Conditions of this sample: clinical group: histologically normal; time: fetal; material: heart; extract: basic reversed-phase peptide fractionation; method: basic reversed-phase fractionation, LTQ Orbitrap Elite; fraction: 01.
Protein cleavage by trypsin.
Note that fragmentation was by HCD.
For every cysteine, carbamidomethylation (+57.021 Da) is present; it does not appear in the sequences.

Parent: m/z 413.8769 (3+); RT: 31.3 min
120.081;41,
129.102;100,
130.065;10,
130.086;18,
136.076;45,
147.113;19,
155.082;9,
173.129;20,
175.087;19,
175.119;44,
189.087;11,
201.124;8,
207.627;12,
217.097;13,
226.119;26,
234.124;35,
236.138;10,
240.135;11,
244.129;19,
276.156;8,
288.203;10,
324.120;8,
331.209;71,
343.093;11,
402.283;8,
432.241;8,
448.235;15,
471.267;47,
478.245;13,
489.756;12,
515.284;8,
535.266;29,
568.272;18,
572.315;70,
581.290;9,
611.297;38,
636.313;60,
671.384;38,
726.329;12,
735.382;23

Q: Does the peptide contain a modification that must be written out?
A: Yes, list oxidation on M8.

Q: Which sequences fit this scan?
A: NFDKVTGM[Oxidation]GVR [99%]

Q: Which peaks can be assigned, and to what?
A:
m/z 175.119: y1
m/z 331.209: y3
m/z 478.245: y4
m/z 535.266: y5
m/z 636.313: y6
m/z 735.382: y7
m/z 432.241: y8++
m/z 489.756: y9++
m/z 471.267: y5-CH4SO
m/z 572.315: y6-CH4SO
m/z 671.384: y7-CH4SO
m/z 234.124: a2
m/z 120.081: imm F